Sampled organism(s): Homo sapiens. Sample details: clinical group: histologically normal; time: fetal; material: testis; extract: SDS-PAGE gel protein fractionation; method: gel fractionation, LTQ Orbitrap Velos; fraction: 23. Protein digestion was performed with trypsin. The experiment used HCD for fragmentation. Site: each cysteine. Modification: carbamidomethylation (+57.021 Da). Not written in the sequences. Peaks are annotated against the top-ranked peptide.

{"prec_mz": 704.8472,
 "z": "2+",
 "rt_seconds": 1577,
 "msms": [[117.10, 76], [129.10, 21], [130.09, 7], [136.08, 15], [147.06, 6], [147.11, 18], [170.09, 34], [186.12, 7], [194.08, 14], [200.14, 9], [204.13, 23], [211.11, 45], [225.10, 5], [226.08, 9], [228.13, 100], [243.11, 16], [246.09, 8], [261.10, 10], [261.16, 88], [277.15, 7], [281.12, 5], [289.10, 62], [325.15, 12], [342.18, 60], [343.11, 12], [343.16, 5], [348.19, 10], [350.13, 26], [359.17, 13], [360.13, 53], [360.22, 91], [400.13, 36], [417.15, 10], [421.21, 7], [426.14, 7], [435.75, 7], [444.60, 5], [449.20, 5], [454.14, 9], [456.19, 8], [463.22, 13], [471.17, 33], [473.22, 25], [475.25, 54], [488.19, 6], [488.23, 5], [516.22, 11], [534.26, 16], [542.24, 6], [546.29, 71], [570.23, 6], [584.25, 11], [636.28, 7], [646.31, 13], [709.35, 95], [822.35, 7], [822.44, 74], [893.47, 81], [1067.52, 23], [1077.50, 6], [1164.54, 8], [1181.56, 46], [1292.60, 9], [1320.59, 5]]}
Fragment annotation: y1 at 147.11 | y2 at 204.13 | y3 at 261.16 | y4 at 360.22 | y5 at 475.25 | y6 at 546.29 | y7 at 709.35 | y8 at 822.44 | y9 at 893.47 | b4 at 516.22 | y1-H2O at 129.10 | y1-NH3 at 130.09 | y2-H2O at 186.12 | b5-NH3 at 570.23 | a4 at 488.23 | internal-ADVG at 343.16 | internal-ALY at 348.19 | internal-YAD at 350.13 | internal-YADV at 449.20 | internal-LYAD at 463.22 | immonium Y at 136.08
Match: (+43.01)-VQNMALYADVGGK
Estimated confidence: 0.99
Chemical formula: C60H97N17O20S | Explained intensity: 45% | Backbone bonds with an ion: 9 of 12 | Protein's organism: Homo sapiens | Precursor neutral mass: 1407.680 Da